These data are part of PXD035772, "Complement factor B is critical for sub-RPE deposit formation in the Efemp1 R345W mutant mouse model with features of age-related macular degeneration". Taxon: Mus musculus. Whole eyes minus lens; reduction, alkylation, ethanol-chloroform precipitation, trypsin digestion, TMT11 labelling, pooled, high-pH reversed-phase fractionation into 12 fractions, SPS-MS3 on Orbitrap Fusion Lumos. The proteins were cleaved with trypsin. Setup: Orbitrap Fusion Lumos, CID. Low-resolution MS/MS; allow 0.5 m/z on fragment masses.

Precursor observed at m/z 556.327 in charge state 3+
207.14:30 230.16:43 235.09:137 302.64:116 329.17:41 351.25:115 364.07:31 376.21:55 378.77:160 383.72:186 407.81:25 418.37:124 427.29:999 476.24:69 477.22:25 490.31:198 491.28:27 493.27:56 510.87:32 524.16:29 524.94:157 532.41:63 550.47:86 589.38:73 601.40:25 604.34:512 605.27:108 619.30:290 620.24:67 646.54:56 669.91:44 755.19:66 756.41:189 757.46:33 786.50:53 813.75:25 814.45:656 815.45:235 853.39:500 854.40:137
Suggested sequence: [TMT6plex]-VFQPLPHENK[TMT6plex] (secure)
Mods: a TMT 6/10/11-plex tag on the N-terminus and a TMT 6/10/11-plex tag on K10
Formula: C72[13C]8H125N17[15N]2O19
Calculated mass: 1665.9608 Da
Bond coverage: 9 of 9
Protein match: Cystatin-B (Cstb, Q62426)
Precursor neutral mass: 1665.959 Da
Assignments:
376.21 y1
490.31 y2
619.30 y3
756.41 y4
378.77 y4^2
853.39 y5
427.29 y5^2
532.41 y7^2
669.91 y9^2
329.17 b1
476.24 b2
604.34 b3
302.64 b3^2
351.25 b4^2
814.45 b5
407.81 b5^2
524.94 b7^2
589.38 b8^2
646.54 b9^2
601.40 y3-18
418.37 y5-18^2
550.47 prec-18^3
477.22 b2+i
491.28 y2+i
605.27 b3+i
620.24 y3+i
757.46 y4+i
815.45 b5+i
854.40 y5+i